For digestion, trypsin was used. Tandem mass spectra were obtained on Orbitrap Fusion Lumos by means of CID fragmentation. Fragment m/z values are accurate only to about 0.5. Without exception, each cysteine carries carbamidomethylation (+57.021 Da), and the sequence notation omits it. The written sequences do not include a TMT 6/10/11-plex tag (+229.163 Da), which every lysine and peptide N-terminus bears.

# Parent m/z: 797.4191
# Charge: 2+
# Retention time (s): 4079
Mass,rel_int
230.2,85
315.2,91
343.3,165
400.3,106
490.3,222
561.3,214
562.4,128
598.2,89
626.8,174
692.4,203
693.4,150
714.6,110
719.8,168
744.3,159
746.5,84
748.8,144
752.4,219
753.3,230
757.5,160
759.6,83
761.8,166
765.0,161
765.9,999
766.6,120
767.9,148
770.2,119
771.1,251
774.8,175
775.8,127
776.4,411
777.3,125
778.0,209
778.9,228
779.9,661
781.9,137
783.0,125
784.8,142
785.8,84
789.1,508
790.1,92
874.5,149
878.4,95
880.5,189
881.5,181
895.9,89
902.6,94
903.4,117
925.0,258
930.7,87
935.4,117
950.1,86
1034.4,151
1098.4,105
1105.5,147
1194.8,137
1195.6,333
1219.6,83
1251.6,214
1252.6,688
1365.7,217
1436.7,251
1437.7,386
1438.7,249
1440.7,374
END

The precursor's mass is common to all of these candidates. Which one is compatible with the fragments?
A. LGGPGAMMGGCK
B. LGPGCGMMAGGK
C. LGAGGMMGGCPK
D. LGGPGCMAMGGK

Result: B, LGPGCGMMAGGK.

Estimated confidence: high
Marked peaks: 315.2 (a_1); 343.3 (b_1); 400.3 (b_2); 490.3 (y_3); 561.3 (y_4); 692.4 (y_5); 753.3 (b_6-H2O); 874.5 (a_7); 880.5 (y_7); 1251.6 (y_11)